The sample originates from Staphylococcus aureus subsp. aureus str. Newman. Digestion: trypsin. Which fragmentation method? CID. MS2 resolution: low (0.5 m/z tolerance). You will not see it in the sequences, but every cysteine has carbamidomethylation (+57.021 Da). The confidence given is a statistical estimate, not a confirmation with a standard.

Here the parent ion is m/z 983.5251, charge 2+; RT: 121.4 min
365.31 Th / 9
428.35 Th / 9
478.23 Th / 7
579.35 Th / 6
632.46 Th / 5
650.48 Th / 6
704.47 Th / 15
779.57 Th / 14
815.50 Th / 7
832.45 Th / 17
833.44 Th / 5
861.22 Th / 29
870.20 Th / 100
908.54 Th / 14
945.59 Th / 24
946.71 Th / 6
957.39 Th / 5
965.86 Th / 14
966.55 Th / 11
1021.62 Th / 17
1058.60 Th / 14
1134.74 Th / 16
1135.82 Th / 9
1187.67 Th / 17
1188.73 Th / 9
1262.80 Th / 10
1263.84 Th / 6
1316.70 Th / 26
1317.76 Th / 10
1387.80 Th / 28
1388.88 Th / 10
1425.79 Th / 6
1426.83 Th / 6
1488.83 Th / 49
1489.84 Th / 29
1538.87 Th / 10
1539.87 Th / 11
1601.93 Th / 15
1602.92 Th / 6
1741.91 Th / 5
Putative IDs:
1. VQHLTAEEIIQYISDAK[+8.0142], 0.99
Modified residues: a heavy SILAC label on K17 | Molecular formula: C81[13C]6H140N20[15N]2O29 | Intensity explained: 94% | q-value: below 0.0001 | From protein: 2,3,4,5-tetrahydropyridine-2,6-dicarboxylate N-acetyltransferase (dapH, A6QGU8) | Observed mass: 1965.036 Da
Explained peaks:
ion	m/z
y4	428.35
y6	704.47
y7	832.45
y8	945.59
y9	1058.60
y10	1187.67
y11	1316.70
y12	1387.80
y13	1488.83
y14	1601.93
y15(2+)	870.20
b3	365.31
b4	478.23
b5	579.35
b6	650.48
b7	779.57
b8	908.54
b9	1021.62
b10	1134.74
b11	1262.80
b12	1425.79
b13	1538.87
y7-17	815.50
y15-18(2+)	861.22
b6-18	632.46
y7 M+1	833.44
y8 M+1	946.71
b10 M+1	1135.82
y10 M+1	1188.73
b11 M+1	1263.84
y11 M+1	1317.76
y12 M+1	1388.88
b12 M+1	1426.83
y13 M+1	1489.84
b13 M+1	1539.87
y14 M+1	1602.92